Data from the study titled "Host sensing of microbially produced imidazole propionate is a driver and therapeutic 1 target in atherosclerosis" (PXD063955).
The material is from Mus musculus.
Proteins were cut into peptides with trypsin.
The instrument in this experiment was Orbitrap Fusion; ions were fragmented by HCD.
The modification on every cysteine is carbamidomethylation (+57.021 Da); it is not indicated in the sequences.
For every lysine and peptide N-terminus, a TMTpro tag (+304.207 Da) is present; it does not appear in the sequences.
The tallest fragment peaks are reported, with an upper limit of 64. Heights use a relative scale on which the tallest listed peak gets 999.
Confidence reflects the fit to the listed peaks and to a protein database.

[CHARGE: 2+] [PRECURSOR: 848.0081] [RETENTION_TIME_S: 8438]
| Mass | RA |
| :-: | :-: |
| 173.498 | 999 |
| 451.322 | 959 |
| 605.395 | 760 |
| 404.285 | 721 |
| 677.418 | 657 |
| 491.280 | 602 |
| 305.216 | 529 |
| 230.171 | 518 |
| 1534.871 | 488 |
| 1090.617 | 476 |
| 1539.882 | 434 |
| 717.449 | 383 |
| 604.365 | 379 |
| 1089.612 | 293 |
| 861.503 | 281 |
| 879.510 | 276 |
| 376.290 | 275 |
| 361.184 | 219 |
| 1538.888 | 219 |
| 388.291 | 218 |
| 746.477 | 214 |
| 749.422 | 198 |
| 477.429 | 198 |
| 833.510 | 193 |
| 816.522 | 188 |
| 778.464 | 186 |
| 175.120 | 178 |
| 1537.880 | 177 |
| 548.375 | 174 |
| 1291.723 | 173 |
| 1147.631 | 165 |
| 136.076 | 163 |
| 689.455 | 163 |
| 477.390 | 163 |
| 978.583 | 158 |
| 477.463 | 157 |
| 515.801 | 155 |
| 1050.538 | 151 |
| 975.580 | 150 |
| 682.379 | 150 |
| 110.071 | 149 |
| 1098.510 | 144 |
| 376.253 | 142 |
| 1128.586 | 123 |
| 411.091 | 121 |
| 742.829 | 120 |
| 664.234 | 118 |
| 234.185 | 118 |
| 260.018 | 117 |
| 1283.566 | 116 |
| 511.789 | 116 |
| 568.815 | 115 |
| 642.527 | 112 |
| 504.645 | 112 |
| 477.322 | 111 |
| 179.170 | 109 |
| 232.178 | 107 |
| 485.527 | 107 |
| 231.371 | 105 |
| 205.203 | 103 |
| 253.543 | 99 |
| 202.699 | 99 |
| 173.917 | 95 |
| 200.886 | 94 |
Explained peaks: y1 (451.322), y3 (677.418), y4 (778.464), y5 (879.510), y6 (978.583), b1 (376.253), b2 (491.280), b3 (604.365), b4 (717.449), b5 (816.522), y5-18 (861.503), a4 (689.455), cleaved tag (305.216)
Peptide candidates:
#1 ADLIVTTPEK (90%)
PTMs: only the fixed ones
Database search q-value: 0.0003
Observed mass: 1694.002 Da
Order taken from the database: P8-E9
Probable second peptide in the scan: VTQLDLDGPK (2+), giving y2 (548.375), y3 (605.395), b4 (746.477), y5 (833.510), b7 (1089.612)